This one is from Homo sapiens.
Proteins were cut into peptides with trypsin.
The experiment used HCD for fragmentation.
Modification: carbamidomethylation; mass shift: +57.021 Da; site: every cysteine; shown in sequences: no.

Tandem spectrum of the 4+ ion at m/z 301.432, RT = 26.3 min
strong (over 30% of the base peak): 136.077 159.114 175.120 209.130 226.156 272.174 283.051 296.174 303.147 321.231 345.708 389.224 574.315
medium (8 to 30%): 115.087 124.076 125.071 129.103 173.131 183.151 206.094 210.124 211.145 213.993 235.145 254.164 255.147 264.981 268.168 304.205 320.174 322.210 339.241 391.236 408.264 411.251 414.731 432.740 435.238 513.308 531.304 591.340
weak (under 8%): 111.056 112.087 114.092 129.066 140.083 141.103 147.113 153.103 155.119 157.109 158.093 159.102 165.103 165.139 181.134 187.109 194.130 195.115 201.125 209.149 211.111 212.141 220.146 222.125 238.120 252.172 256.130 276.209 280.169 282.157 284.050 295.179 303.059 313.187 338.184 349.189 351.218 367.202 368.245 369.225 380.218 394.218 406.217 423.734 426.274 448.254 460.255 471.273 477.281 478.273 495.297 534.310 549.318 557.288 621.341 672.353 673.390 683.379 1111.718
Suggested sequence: KPLSSVYRPR (confidence 0.99)
Modified residues: none; Chemical formula: C54H91N17O14; Calculated mass: 1201.6931 Da; Cleavages seen: 7 of 9; Source protein: DNA-directed primase/polymerase protein (PRIMPOL, Q96LW4); Location: 22-31; Taxon: Homo sapiens; Neutral mass: 1201.699 Da; Residues whose order the peaks leave open: K1-P2, Y7-R8
Peaks accounted for: 226.16 b2; 296.17 y4^2+; 209.13 b2-NH3; 574.32 y4-NH3; 272.17 y2; 159.11 int(SV-CO); 175.12 y1; 136.08 immonium Y; 389.22 y6^2+; 345.71 y5^2+; 321.23 b3-H2O; 411.25 y3-NH3; 432.74 y7^2+; 408.26 b4-H2O; 255.15 y2-NH3; 339.24 b3; 320.17 int(YR); 183.15 int(PL-CO); 254.16 y2-H2O; 591.34 y4; 513.31 b5; 211.15 int(PL); 173.13 int(LS-CO); 112.09 immonium R-NH3; 157.11 y1-H2O; 380.22 y6-H2O^2+; 201.13 int(LS); 187.11 int(SV); 423.73 y7-H2O^2+; 426.27 b4; 158.09 y1-NH3; 495.30 b5-H2O